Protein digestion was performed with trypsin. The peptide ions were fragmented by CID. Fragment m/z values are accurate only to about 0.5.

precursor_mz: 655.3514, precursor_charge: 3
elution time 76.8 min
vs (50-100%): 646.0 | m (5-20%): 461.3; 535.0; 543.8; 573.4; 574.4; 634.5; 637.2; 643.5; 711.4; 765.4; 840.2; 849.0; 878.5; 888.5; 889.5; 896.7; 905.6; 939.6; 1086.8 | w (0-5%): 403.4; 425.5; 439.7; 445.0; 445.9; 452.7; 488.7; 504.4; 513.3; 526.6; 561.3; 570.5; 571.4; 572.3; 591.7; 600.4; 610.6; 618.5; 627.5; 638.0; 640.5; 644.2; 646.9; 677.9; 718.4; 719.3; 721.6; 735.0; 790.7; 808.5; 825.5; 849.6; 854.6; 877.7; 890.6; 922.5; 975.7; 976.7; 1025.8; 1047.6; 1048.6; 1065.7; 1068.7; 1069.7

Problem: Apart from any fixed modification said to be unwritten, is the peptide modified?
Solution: Yes, namely a heavy SILAC label on K1 and a heavy SILAC label on K18.

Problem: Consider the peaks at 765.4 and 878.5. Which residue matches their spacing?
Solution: With a residue mass of 113.1, leucine or isoleucine (L/I) matches the gap of 113.1.

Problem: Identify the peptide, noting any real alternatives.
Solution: K(+8)DAVNTGAIFNNTNEVLK(+8)
How sure: near certain
Other contenders: none found

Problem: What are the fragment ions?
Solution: 513.3 (b(10)++) | 535.0 (y(9)-H2O++) | 543.8 (y(9)++) | 600.4 (y(10)++) | 637.2 (b(6)+) | 677.9 (b(13)++) | 711.4 (y(6)+) | 765.4 (b(8)+) | 825.5 (y(7)+) | 878.5 (b(9)+) | 896.7 (b(17)-H2O++) | 905.6 (b(17)++ or y(17)-H2O++) | 922.5 (y(8)-NH3+) | 939.6 (y(8)+)

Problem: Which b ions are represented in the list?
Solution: b6, b8, b9, b10 and b13.

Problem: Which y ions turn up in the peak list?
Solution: y6, y7, y8, y9 and y10.

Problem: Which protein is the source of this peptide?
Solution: DNA-directed RNA polymerase subunit beta' (rpoC, P0C1T4), residues 507 to 524; it is shared, with other genes numbering 1.

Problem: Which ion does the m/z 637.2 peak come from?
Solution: It is b(6)+ at m/z 637.2: the first 6 residues (KDAVNT), charge 1+.